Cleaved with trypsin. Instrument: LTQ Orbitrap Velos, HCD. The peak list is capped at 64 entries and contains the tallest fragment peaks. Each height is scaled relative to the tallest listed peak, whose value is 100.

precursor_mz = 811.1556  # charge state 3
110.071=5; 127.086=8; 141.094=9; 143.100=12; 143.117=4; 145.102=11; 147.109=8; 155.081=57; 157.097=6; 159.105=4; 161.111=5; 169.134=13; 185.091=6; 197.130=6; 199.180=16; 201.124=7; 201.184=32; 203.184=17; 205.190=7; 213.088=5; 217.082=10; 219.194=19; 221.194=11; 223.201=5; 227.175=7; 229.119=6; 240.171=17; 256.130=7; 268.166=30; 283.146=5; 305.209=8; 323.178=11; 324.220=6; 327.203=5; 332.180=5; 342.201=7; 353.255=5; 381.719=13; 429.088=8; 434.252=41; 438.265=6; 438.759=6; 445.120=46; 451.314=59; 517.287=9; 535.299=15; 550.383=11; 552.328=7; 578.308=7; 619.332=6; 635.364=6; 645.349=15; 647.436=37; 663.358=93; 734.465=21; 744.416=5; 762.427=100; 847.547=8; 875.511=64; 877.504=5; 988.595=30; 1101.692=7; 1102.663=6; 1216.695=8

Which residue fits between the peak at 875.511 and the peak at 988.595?
The interval measures 113.084 and matches leucine or isoleucine (L/I), residue mass 113.084.

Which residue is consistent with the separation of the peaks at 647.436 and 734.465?
Observed difference: 87.029. Matching residue: serine (S). Residue mass: 87.032.

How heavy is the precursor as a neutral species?
2430.445 Da [(m/z − 1.00728) × 3].

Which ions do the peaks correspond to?
y1 +K(itraq8) 451.31 | y2 +V 550.38 | y3 +P 647.44 | y3^2 324.22 | y4 +S 734.47 | y5 +I 847.55 | b1 +(itraq8)-E 434.25 | b2 +T 535.30 | b3 +Q 663.36 | b4 +V 762.43 | b5 +I 875.51 | b6 +L 988.60 | b8 +LD 1216.70 | b2-H2O 517.29 | b3-H2O 645.35 | b4-H2O 744.42 | a3 635.36 | internal PG-CO 127.09 | internal PG 155.08 | internal SP-CO 157.10 | internal PV-CO 169.13 | internal SP 185.09 | internal PV 197.13 | internal IL-CO 199.18 | internal IS 201.12 | internal DT 217.08 | internal IL 227.18 | internal LD 229.12 | internal TPG 256.13 | internal PGI 268.17 | internal LLD 342.20 | intact tag 305.21

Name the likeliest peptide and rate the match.
(itraq8)-ETQVILLDTPGIISPVK(itraq8) 0.99

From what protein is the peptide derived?
GTPase Era, mitochondrial (Eral1, Q5EBA0, Rattus norvegicus), residues 160 to 176.